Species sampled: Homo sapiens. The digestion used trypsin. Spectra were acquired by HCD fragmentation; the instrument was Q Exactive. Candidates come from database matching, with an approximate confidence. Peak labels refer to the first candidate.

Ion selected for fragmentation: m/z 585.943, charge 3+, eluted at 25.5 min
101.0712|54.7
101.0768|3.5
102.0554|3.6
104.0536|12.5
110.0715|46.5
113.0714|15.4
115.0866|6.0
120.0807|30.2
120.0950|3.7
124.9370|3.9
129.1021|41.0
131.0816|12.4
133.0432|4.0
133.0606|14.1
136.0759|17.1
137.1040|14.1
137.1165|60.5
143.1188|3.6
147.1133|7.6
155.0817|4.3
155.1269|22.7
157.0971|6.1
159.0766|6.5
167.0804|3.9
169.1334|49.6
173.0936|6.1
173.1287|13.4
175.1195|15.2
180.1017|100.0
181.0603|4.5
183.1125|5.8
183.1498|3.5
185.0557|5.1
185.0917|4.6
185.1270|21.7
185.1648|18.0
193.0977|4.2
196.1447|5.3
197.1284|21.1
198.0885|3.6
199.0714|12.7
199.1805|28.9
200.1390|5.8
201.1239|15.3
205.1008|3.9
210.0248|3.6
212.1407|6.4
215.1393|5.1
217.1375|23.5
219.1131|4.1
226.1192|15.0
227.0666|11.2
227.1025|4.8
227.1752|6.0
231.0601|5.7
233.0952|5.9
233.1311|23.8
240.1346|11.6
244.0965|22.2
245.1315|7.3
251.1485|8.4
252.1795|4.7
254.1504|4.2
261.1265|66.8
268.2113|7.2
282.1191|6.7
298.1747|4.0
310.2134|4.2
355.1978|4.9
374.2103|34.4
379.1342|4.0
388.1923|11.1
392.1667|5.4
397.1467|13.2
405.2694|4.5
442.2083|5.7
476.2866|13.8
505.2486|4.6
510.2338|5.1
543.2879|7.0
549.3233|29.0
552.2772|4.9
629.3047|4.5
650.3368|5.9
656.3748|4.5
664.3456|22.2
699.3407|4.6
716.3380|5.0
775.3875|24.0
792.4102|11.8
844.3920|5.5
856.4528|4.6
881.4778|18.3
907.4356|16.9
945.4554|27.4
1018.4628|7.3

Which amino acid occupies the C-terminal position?
Lysine, symbol K.

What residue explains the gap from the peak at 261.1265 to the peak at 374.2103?
Observed 113.0838, residue mass 113.0841, matched to leucine or isoleucine (L/I).

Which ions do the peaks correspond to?
155.1269 is y1 +K(+8.01) | 268.2113 is y2 +I | 405.2694 is y3 +H | 549.3233 is y5 +GS | 664.3456 is y6 +D | 792.4102 is y7 +Q | 907.4356 is y8 +D | 261.1265 is b2 +IM(+15.99) | 374.2103 is b3 +I | 505.2486 is b4 +M | 137.1165 is y1-18 | 775.3875 is y7-17 | 388.1923 is y7-17^2 | 1018.4628 is y9-17 | 197.1284 is b2-64 | 310.2134 is b3-64 | 233.1311 is a2 | 282.1191 is int(GSH) | 392.1667 is int(M(+15.99)IM) | 397.1467 is int(DGSH) | 101.0712 is immonium Q | 104.0536 is immonium M | 110.0715 is immonium H

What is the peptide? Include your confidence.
{"IM(+15.99)IMTDQDQDGSHIK(+8.01)": 0.98}

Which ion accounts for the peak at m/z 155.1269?
The identity of the m/z 155.1269 peak is y1: the last residue (K), charge 1+.

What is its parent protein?
DNA topoisomerase 2-alpha (TOP2A, P11388), residues 536 to 550; the same sequence is also encoded elsewhere (other genes: 1).